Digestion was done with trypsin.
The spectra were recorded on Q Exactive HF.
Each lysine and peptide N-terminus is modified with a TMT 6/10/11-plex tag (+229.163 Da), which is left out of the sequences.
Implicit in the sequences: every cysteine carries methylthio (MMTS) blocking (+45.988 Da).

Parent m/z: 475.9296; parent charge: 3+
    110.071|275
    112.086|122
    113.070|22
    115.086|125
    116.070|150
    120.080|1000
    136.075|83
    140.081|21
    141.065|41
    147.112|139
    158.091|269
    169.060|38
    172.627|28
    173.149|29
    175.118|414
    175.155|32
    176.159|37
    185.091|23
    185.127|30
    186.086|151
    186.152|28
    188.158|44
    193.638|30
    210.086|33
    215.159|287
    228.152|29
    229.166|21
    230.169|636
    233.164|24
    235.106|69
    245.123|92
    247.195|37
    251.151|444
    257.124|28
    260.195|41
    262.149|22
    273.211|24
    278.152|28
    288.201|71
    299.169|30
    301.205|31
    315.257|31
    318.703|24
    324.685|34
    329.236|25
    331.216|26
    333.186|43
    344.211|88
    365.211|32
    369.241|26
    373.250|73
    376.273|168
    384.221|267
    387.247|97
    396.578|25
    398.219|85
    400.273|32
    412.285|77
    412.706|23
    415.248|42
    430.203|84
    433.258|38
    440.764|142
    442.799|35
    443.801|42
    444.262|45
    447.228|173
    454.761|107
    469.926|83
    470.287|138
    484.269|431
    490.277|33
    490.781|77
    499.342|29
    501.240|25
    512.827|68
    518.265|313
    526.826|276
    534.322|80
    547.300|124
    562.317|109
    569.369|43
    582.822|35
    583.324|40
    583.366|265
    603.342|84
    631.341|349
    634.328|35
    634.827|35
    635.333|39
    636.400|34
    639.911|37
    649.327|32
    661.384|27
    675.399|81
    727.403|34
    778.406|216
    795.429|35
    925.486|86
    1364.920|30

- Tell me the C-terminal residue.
  Arginine, symbol R.

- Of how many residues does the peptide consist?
  Peptide length = 10 residues.

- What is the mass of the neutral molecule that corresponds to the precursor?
  1424.767 Da = 3 × (m/z − 1.00728).

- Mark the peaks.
  imm(R-NH3) = 112.09 | imm(F) = 120.08 | y(1)-NH3 = 158.09 | y(1) = 175.12 | internal LA = 185.13 | internal AN = 186.09 | b(1)²⁺ = 193.64 | tag ion = 230.17 | y(2)-NH3 = 245.12 | b(2)²⁺ = 251.15 | internal ANA = 257.12 | y(2) = 262.15 | internal LAN = 299.17 | b(3)²⁺ = 324.69 | y(3) = 333.19 | b(4)²⁺ = 398.22 | y(4)-NH3 = 430.20 | y(4) = 447.23 | b(5)²⁺ = 454.76 | precursor-H2O³⁺ = 469.93 | b(2)-NH3 = 484.27 | b(6)²⁺ = 490.28 | y(5)-NH3 = 501.24 | y(5) = 518.27 | b(7)²⁺ = 547.30 | b(8)²⁺ = 582.82 | b(8)²⁺ 13C = 583.32 | b(4) = 795.43 | y(8) = 925.49

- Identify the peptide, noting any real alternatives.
  RDFFLANASR
How sure: 0.99

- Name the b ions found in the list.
  b1, b2, b3, b4, b5, b6, b7 and b8.

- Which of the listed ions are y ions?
  y1, y2, y3, y4, y5 and y8.